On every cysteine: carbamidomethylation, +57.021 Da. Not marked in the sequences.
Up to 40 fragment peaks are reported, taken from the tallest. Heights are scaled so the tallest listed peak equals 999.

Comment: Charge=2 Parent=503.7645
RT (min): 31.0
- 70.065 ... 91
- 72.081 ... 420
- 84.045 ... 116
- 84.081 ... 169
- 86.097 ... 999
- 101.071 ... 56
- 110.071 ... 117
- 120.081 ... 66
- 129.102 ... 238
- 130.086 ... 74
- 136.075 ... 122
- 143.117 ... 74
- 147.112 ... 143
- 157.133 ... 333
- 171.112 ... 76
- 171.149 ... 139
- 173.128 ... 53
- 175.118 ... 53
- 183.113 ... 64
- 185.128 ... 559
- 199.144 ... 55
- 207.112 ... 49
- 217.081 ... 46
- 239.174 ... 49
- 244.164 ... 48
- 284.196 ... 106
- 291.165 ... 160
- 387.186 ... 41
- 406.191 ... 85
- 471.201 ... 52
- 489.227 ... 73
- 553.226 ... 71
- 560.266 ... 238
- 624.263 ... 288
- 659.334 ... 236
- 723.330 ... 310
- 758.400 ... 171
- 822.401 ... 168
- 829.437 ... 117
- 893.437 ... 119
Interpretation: IAVVAM[Oxidation]DGSK
Estimated probability: 0.99
Share of listed intensity explained: 84%; Cleavages seen: 8 of 9; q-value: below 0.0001; Protein match: UspA domain-containing protein (MEDL_60916, A0A8S3UYX3); Taxon: Mytilus edulis; Neutral mass: 1005.514 Da; Order not fixed by the main ion series: G8-S9
Identified fragments: 72.08 -> imm(V); 84.08 -> imm(K-NH3); 86.10 -> imm(L/I); 129.10 -> y1-H2O; 130.09 -> y1-NH3; 143.12 -> int AV-CO; 147.11 -> y1; 157.13 -> a2; 171.11 -> int AV; 171.15 -> int VV-CO; 185.13 -> b2; 199.14 -> int VV; 284.20 -> b3; 291.17 -> y3; 406.19 -> y4; 489.23 -> y5-CH4SO; 553.23 -> y5; 560.27 -> y6-CH4SO; 624.26 -> y6; 659.33 -> y7-CH4SO; 723.33 -> y7; 758.40 -> y8-CH4SO; 822.40 -> y8; 829.44 -> y9-CH4SO; 893.44 -> y9

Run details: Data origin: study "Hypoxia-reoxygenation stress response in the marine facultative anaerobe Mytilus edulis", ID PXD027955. Biological source: Mytilus edulis. Sample conditions: material: digestive gland mitochondria; extract: phosphoprotein enrichment; treatment: normoxic control. The protease used was trypsin. Instrument used: Q Exactive.